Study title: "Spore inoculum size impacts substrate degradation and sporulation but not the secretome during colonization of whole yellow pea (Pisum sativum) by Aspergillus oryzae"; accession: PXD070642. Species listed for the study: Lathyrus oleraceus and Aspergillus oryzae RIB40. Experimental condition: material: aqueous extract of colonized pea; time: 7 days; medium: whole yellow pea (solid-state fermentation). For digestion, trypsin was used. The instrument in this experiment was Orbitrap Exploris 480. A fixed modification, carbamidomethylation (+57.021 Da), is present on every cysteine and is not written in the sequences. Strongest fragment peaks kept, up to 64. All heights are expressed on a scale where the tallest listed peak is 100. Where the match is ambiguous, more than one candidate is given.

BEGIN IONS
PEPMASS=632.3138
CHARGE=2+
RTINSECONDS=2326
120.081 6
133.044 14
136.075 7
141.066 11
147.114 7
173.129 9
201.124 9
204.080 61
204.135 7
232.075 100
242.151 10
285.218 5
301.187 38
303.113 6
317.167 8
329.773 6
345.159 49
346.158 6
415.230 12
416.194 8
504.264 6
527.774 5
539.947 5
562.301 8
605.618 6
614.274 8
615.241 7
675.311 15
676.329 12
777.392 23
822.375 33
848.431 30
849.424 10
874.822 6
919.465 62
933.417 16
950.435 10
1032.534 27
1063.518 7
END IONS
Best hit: CAIAATNFNPGK (confidence 99%)
Calculated mass: 1262.6078 Da | Mass error: +4.2 ppm | Matched intensity: 68% | Cleavages seen: 9 of 11 | Species: Aspergillus oryzae | Precursor neutral mass: 1262.613 Da
Fragment assignments: 120.081 = immonium F, 133.044 = a1, 147.114 = y1, 204.080 = a2, 204.135 = y2, 232.075 = b2, 301.187 = y3, 317.167 = a3, 345.159 = b3, 415.230 = y4, 416.194 = b4, 562.301 = y5, 777.392 = y7, 848.431 = y8, 919.465 = y9, 1032.534 = y10